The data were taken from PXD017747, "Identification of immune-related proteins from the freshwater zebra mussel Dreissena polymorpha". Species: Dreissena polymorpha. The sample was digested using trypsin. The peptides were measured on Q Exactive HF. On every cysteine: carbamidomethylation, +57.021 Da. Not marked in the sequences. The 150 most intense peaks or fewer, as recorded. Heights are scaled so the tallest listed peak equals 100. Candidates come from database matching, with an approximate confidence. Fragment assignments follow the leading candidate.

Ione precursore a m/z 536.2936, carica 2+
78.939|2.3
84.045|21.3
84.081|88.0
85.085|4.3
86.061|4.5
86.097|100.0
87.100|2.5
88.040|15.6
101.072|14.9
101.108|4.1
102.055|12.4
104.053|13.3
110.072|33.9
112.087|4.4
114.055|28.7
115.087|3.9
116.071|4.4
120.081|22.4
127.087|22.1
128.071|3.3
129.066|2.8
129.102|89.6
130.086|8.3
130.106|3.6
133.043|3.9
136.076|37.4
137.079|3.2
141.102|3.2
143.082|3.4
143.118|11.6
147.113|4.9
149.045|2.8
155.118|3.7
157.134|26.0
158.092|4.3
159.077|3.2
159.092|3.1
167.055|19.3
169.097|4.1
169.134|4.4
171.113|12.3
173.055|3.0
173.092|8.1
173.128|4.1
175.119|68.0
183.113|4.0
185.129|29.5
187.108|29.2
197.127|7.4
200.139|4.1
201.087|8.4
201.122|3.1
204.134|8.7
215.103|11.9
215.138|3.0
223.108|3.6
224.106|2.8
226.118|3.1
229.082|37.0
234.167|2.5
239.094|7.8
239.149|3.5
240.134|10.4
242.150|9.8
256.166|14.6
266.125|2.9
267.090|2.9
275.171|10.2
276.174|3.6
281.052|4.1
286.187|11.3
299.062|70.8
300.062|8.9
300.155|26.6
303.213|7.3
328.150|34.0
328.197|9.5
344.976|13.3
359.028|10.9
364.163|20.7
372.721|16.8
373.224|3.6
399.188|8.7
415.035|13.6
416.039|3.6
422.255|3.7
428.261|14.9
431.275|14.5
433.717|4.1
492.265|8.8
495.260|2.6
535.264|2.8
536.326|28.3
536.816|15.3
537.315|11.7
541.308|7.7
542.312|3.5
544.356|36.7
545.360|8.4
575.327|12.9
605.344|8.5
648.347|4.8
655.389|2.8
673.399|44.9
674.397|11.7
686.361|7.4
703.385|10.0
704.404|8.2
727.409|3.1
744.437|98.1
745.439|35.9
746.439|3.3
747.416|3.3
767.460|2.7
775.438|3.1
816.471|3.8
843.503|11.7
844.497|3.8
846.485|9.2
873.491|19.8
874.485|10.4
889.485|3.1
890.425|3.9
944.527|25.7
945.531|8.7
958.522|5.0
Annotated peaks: 86.097 (imm(L/I)), 744.437 (y6), 84.081 (imm(K-NH3)), 175.119 (y1), 673.399 (y5), 229.082 (b2), 544.356 (y4), 745.439 (y6 13C), 328.150 (b3), 114.055 (b1), 300.155 (a3), 84.045 (imm(E-H2O)), 372.721 (y6²⁺), 88.040 (imm(D)), 101.072 (imm(Q)), 431.275 (y3), 102.055 (imm(E)), 843.503 (y7), 674.397 (y5 13C), 286.187 (y2-NH3), 328.197 (y5-H2O²⁺), 399.188 (b4), 545.360 (y4 13C), 201.087 (a2), 303.213 (y2), 958.522 (y8), 86.061 (a1), 112.087 (imm(R-NH3)), 85.085 (imm(K-NH3) 13C), 158.092 (y1-NH3), 101.108 (imm(K)), 422.255 (y7²⁺), 373.224 (y6²⁺ 13C), 746.439 (y6 13C2), 727.409 (y6-NH3), 655.389 (y5-H2O), 87.100 (imm(L/I) 13C)
Proposed peptide: (+42.01)-ADVAELQKR, 0.99
Elemental formula: C45H78N14O16
Theoretical neutral mass: 1070.5720 Da
Backbone bonds with an ion: 8 of 8
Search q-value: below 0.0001
From protein: Ubiquitin-like modifier-activating enzyme 5 (DPMN_185405, A0A9D4DKB6)
Location: 2-10
Neutral mass: 1070.573 Da
Residues the ladder does not order: none